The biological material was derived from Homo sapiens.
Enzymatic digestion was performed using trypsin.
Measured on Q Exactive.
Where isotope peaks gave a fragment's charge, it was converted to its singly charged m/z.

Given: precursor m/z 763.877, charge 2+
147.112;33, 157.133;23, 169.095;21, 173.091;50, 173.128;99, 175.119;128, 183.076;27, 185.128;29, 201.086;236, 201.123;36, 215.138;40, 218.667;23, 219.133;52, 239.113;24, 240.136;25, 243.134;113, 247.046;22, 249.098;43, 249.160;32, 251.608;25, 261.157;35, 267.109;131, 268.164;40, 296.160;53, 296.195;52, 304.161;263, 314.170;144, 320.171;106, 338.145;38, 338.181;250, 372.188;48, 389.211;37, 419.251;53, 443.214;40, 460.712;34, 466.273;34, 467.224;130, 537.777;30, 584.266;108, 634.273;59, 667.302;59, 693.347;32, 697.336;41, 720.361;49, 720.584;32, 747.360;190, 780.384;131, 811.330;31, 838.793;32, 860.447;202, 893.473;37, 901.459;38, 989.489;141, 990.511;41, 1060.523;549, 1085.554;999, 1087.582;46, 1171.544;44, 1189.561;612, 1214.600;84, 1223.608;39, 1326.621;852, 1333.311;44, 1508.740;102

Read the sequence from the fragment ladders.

Precursor neutral mass is 1525.739 Da (m/z 763.877, charge state 2+).

y-ion series, C-terminus onward, starting at 19.018 (water plus a proton):
y1 175.119: +156.101 = R
y2 304.161: +129.042 = E
y ion 634.273: +330.112 = a gap that this step does not resolve
y ion 747.360: +113.087 = L/I
y ion 860.447: +113.087 = L/I
y ion 989.489: +129.042 = E
y ion 1060.523: +71.034 = A
y ion 1189.561: +129.038 = E
y ion 1326.621: +137.060 = H
Intact peptide (MH+) less the final y ion: 200.13 = possibly L/I + S, or T + V (order not shown)

The b series goes from the N-terminus, and its starting value is a proton (1.007):
b2 201.123: +200.116 = possibly L/I + S, or T + V (order not shown)
b3 338.181: +137.058 = H
b4 467.224: +129.043 = E
b6 667.302: +200.078 = possibly A + E, or C + P (order not shown)
b7 780.384: +113.082 = L/I
b8 893.473: +113.089 = L/I

Putting the steps together: <200.116>HEAELL<330.112>ER. This is not a full sequence. L is written for L/I.

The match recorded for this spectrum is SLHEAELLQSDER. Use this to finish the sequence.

200.116 Da is SL, whose residues add up to 200.116.
330.112 Da is QSD, whose residues add up to 330.118.
Calculated mass 1525.737 Da; observed 1525.739 Da.

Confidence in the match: very high
Annotation:
internal EA-CO: 173.091
a2: 173.128
y1: 175.119
internal EA-H2O: 183.076
internal EA: 201.086
b2: 201.123
internal EL-CO: 215.138
internal HE-CO: 239.113
internal EL: 243.134
internal HE-H2O: 249.098
internal HE: 267.109
internal AEL-H2O: 296.160
y2: 304.161
internal AEL: 314.170
b3-H2O: 320.171
internal HEA: 338.145
b3: 338.181
internal EAEL: 443.214
b4: 467.224
y5: 634.273
b6: 667.302
y12^2+: 720.361
y6: 747.360
b7: 780.384
y7: 860.447
b8: 893.473
y8: 989.489
y9: 1060.523
y10-H2O: 1171.544
y10: 1189.561
y11: 1326.621